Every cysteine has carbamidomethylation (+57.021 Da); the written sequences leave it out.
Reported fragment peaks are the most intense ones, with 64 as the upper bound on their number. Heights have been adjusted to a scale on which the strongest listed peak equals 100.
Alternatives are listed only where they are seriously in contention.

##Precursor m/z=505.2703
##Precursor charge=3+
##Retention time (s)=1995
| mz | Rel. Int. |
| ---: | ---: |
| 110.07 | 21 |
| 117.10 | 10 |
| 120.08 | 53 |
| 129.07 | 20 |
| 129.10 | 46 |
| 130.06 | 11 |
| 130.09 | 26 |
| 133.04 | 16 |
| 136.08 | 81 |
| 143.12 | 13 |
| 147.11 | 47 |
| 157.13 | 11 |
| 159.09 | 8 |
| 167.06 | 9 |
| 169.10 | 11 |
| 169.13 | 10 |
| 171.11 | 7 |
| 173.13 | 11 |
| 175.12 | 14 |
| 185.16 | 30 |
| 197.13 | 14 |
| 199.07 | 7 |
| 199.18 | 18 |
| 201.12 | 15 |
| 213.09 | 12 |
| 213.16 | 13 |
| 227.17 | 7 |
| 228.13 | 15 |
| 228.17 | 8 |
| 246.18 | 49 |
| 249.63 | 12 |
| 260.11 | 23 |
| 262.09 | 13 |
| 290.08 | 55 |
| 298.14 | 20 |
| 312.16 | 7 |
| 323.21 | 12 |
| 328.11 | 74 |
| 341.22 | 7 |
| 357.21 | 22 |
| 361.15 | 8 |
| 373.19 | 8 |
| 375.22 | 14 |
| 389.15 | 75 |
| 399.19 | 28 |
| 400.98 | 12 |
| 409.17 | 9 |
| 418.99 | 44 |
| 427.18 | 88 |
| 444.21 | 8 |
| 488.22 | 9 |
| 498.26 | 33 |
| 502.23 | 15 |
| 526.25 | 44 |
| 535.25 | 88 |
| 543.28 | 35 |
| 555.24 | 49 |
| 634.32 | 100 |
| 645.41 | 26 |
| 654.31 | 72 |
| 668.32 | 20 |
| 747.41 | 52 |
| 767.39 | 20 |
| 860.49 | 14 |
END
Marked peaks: 147.11 (y1), 246.18 (y2), 375.22 (y3), 535.25 (y4), 634.32 (y5), 747.41 (y6), 860.49 (y7), 197.13 (b2), 312.16 (b3), 427.18 (b4), 526.25 (b5), 654.31 (b6), 767.39 (b7), 129.10 (y1-18), 130.09 (y1-17), 228.17 (y2-18), 357.21 (y3-18), 409.17 (b4-18), 169.13 (a2), 399.19 (a4), 498.26 (a5), 328.11 (int PDD), 341.22 (int VQI), 373.19 (int LVC), 389.15 (int VCE), 488.22 (int VCEV), 502.23 (int LVCE), 555.24 (int PDDVQ), 668.32 (int PDDVQI), 133.04 (imm. C(cam))
Sequences that fit: {"VPDDVQILVCEVK": 0.99}
Modified residues: only the fixed ones | Chemical formula: C66H112N16O22S | Monoisotopic mass: 1512.7858 Da | Intensity explained: 62% | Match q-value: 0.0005 | Protein: Aldehyde-alcohol dehydrogenase (adhE, A0AAW4MWR8) | Residues: 334-346 | Order taken from the database: V1-P2

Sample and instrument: Protease used: trypsin. Recorded with HCD fragmentation (instrument: Q Exactive).